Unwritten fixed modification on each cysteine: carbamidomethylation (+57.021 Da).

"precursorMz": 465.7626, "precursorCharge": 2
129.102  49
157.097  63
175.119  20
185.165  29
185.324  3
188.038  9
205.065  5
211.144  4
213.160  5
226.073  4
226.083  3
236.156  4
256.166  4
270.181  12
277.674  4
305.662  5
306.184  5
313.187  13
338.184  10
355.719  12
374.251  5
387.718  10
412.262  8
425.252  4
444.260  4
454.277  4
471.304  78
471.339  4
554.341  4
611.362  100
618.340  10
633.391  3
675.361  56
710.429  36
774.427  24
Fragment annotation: 175.119 = y1 +R | 374.251 = y3 +AK | 471.304 = y4 +P | 236.156 = y4^2+ | 618.340 = y5 +M(ox) | 675.361 = y6 +G | 338.184 = y6^2+ | 774.427 = y7 +V | 387.718 = y7^2+ | 157.097 = b1 +(carb)-L | 256.166 = b2 +V | 313.187 = b3 +G | 454.277 = y4-NH3 | 554.341 = y5-CH4SO | 611.362 = y6-CH4SO | 306.184 = y6-CH4SO^2+ | 710.429 = y7-CH4SO | 355.719 = y7-CH4SO^2+ | 129.102 = a1 | 205.065 = internal GM(ox)
Proposed sequence: (carb)-LVGM(ox)PAKR (good)
Chemical formula: C39H71N13O11S
Monoisotopic mass: 929.5117 Da
Share of listed intensity explained: 84%
Protein: Stress-70 protein, mitochondrial (Hspa9, P38647)
Residues: 100-107
Organism: Mus musculus
Stretches of unproven order: A6-K7

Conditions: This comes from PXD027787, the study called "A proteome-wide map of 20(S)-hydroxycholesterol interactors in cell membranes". Source organism: Mus musculus. Recorded for this sample: strain: NIH3T3; material: cell lysate; extract: biotinylated 20(S)-hydroxycholesterol probe pulldown. Digested with trypsin. The data were collected using HCD fragmentation.